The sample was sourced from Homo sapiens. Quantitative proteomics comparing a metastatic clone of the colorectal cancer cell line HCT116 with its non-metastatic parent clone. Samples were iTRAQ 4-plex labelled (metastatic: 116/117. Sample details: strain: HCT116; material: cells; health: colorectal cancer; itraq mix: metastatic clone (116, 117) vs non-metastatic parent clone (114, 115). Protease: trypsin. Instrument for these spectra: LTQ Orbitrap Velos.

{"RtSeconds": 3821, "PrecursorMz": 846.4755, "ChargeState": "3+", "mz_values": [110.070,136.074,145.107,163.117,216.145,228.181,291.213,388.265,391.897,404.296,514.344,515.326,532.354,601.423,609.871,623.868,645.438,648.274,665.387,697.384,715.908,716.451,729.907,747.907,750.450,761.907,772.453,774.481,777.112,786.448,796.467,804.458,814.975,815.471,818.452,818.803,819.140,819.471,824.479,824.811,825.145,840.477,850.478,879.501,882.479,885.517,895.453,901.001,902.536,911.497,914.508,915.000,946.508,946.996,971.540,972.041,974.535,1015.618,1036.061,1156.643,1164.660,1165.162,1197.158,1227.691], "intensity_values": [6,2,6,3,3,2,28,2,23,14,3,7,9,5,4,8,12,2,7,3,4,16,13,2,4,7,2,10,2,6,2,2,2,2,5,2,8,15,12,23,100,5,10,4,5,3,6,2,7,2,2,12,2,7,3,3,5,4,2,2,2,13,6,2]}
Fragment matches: cleaved tag at 145.107, b1 at 216.145, y1 at 291.213, y2 at 404.296, y3-18 at 514.344, y3-17 at 515.326, y3 at 532.354, b3 at 601.423, b7(2+) at 623.868, y4 at 645.438, b8(2+) at 697.384, b4 at 716.451, b9(2+) at 761.907, y5 at 774.481, b10(2+) at 818.452, parent-64(3+) at 825.145, parent-18(3+) at 840.477, y12-64(2+) at 879.501, b11(2+) at 882.479, y6-17 at 885.517, y6 at 902.536, y12(2+) at 911.497, b12(2+) at 946.996, b6 at 974.535, y7 at 1015.618, y9-64 at 1227.691
Best hit: [iTRAQ4plex]-ALK[iTRAQ4plex]DEEK[iTRAQ4plex]M[Oxidation]ELQEIQLK[iTRAQ4plex]
How sure: 0.99
Could also be: n/a
Elemental formula: C100[13C]12H193N25[15N]4O34S
Calculated mass: 2536.4269 Da
Precursor mass error: -8.8 ppm
Protein: Tropomyosin alpha-3 chain (TPM3, P06753)
Protein's organism: Homo sapiens
Observed mass: 2536.405 Da
Order not fixed by the main ion series: L2-K3